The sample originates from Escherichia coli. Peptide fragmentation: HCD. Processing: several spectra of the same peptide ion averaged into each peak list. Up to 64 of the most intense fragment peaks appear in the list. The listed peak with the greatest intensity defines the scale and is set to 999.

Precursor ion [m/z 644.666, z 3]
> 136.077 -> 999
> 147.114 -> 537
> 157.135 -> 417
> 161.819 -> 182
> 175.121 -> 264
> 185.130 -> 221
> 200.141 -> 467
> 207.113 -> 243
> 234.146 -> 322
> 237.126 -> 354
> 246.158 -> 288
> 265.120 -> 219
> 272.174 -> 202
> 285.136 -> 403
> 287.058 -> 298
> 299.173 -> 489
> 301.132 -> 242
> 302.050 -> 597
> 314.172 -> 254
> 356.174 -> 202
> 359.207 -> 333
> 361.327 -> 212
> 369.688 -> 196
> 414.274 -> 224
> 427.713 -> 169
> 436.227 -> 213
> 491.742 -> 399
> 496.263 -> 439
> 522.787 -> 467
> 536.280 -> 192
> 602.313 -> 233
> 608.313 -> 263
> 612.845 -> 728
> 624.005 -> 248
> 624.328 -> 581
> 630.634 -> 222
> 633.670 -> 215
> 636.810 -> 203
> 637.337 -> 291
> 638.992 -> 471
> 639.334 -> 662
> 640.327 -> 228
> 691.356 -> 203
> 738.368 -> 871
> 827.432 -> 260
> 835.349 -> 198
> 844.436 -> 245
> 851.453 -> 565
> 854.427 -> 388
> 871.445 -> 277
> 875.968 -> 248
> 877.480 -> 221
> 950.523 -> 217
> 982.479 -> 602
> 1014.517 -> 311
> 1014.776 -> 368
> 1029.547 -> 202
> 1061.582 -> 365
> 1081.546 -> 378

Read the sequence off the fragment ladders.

With a charge of 3+, the precursor at m/z 644.666 amounts to 1930.976 Da as a neutral molecule.

y ions in order from the C-terminus, measured from water plus a proton (19.018):
y1 175.121: +156.103 = R
y2 272.174: +97.053 = P
y3 359.207: +87.033 = S
y4 496.263: +137.056 = H
y5 624.328: +128.065 = Q
y6 738.368: +114.040 = N
y7 851.453: +113.085 = L/I
y8 950.523: +99.070 = V
End of the y ladder to MH+: 981.46 = an unread stretch

From a start of one proton (1.007), the b ions read from the N-terminal end:
b 691.356: +690.349 = an unread stretch
b 854.427: +163.071 = Y
b 982.479: +128.052 = Q
b 1081.546: +99.067 = V

That gives [690.349]YQVLNQHSPR; these steps do not settle the rest. Each L may be isoleucine.

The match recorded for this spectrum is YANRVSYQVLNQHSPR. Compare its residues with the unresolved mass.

Gap 690.349 -> YANRVS (690.345)
Its calculated mass is 1930.976 Da, and the precursor gives 1930.976.

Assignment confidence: very high, 99%
Peaks accounted for:
175.121 → y1+ +R
272.174 → y2+ +P
359.207 → y3+ +S
496.263 → y4+ +H
624.328 → y5+ +Q
738.368 → y6+ +N
369.688 → y6++
851.453 → y7+ +L
950.523 → y8+ +V
691.356 → b6+
854.427 → b7+ +Y
427.713 → b7++
982.479 → b8+ +Q
491.742 → b8++
1081.546 → b9+ +V
875.968 → y15-H2O++
207.113 → a2+
638.992 → parent-NH3+++
136.077 → imm Y
639.334 → parent-NH3+++ isotope